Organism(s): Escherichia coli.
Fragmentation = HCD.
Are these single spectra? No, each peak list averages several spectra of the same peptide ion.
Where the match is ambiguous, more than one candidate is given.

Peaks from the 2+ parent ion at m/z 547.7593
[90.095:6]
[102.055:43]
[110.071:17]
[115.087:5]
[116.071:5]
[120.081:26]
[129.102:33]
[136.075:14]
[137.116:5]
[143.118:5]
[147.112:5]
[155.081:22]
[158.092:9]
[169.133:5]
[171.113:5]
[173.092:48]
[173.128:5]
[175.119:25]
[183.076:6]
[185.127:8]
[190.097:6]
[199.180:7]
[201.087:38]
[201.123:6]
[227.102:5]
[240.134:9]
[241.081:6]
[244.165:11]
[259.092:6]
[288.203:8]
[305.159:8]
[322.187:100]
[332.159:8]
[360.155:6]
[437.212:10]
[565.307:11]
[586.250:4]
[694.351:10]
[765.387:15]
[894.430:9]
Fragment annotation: 102.055 [immonium E], 120.081 [immonium F], 158.092 [y1-17], 173.092 [a2], 175.119 [y1], 183.076 [b2-18], 201.087 [b2], 241.081 [int(EE-18)], 259.092 [int(EE)], 305.159 [y2-17], 322.187 [y2], 437.212 [y3], 565.307 [y4], 694.351 [y5], 765.387 [y6], 894.430 [y7]
First choice: AEEAEKDFR
Posterior probability: 99%
Mods: none | Intensity explained: 64% | Source protein: Phosphoserine aminotransferase (serC, P23721) | Position in protein: 50-58